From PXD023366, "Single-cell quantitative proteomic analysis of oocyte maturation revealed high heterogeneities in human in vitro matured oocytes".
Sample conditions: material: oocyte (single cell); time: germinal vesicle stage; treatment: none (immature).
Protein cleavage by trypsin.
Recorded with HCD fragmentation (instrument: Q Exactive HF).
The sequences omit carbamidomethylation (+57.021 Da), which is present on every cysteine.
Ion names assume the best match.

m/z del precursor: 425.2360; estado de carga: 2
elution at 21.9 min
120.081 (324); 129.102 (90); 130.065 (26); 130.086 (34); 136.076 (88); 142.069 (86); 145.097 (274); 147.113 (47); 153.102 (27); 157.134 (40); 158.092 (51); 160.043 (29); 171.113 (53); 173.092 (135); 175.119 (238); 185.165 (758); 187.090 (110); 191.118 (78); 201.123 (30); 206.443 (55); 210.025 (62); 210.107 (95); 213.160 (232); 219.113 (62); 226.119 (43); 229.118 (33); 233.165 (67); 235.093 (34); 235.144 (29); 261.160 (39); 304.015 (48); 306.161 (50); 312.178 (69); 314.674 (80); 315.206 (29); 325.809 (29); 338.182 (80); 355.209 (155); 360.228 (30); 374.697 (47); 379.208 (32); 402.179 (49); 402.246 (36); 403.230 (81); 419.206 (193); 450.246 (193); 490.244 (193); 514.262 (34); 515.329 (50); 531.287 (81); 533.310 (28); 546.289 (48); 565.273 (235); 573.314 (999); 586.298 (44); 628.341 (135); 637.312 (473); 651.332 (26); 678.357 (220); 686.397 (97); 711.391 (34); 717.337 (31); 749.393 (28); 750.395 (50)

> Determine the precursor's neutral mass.
Using (m/z − 1.00728) × 2, the mass is 848.457 Da.

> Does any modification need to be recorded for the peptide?
Yes, list oxidation on M6.

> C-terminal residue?
Arginine, i.e. R.

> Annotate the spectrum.
- y1, 175.119
- y3, 419.206
- y4, 490.244
- y5, 637.312
- y6, 750.395
- b2, 213.160
- b3, 360.228
- y1-NH3, 158.092
- y3-CH4SO, 355.209
- y3-NH3, 402.179
- y5-CH4SO, 573.314
- y6-CH4SO, 686.397
- a2, 185.165
- imm(F), 120.081

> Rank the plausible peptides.
* VLFAPM(+15.99)R, 98%

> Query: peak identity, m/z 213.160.
What appears at m/z 213.160 is b2, namely the first 2 residues (VL), charge 1+.